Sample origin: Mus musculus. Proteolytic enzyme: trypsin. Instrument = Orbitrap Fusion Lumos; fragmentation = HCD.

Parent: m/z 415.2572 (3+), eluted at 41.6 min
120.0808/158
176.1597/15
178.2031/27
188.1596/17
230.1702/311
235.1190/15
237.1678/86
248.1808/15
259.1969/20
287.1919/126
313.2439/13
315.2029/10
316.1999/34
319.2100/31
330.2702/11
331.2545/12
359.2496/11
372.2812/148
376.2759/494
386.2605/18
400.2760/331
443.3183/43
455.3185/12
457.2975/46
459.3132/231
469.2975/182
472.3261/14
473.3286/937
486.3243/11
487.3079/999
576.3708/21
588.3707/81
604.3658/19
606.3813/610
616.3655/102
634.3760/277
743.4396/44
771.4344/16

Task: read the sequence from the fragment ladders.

Charge 3+ and m/z 415.2572 put the neutral mass of the precursor at 1242.750 Da.

b ladder from the N-terminus, baseline proton = 1.007:
b1 287.1919: +286.1846 = G with the terminal +229.16
b2 400.2760: +113.0841 = L/I
b3 487.3079: +87.0319 = S
b4 634.3760: +147.0681 = F
b5 771.4344: +137.0584 = H
Taking water and the last b ion from MH+ leaves 454.31 = a gap, perhaps K(+229.16) + P

Putting the steps together: (tmt)-GLSFH{454.31}. This is not a full sequence. I and L are not distinguished.

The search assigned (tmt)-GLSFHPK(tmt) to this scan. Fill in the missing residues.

Gap 454.31 -> PK(tmt) (454.311)
The peptide's calculated mass is 1242.749 Da.

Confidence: very strong, 99%
Fragment matches: b(3)+ at 487.3079 | y(2)+ at 473.3286 | a(4)+ at 606.3813 | y(1)+ at 376.2759 | b(2)+ at 400.2760 | intact tag at 230.1702 | b(4)+ at 634.3760 | a(3)+ at 459.3132 | b(3)-H2O+ at 469.2975 | F immonium at 120.0808 | a(2)+ at 372.2812 | b(1)+ at 287.1919 | b(4)-H2O+ at 616.3655 | y(2)++ at 237.1678 | a(5)+ at 743.4396 | a(1)+ at 259.1969 | b(5)+ at 771.4344 | HP internal at 235.1190 | y(2)-H2O+ at 455.3185 | y(1)-NH3+ at 359.2496